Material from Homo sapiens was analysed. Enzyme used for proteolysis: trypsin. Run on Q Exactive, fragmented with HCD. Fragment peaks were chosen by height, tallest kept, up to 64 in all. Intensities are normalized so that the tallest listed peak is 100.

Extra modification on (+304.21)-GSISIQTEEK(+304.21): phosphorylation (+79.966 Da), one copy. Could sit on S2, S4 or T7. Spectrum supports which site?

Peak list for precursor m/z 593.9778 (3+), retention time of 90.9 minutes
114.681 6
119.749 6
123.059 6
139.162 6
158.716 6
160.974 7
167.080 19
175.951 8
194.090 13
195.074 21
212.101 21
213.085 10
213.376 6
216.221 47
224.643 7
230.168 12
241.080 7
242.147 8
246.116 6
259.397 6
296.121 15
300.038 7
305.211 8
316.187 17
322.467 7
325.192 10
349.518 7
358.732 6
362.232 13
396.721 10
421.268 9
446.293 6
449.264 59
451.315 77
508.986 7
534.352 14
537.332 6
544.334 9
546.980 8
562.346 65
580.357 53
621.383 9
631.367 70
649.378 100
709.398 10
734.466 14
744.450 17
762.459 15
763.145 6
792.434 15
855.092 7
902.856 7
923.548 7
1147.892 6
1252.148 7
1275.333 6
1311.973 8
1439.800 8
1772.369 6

For b(4) at 649.378 and b(5) at 762.459, T7 gives a match and placement on S4 gives none. b(2) at 449.264, b(4) at 649.378 and b(5) at 762.459 will fit T7 but will not fit S2. The site of modification is T7; the peptide is (+304.21)-GSISIQT(+79.97)EEK(+304.21).

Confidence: firm, 99%
Annotated peaks:
ion	m/z
y(1)	451.315
y(2)	580.357
y(3)	709.398
b(1)	362.232
b(2)	449.264
b(3)	562.346
b(4)	649.378
b(5)	762.459
y(4)-H3PO4	792.434
y(4)-H3PO4^2	396.721
b(3)-H2O	544.334
b(4)-H2O	631.367
b(5)-H2O	744.450
a(2)	421.268
a(3)	534.352
a(4)	621.383
a(5)	734.466
int IQ	242.147
whole tag	305.211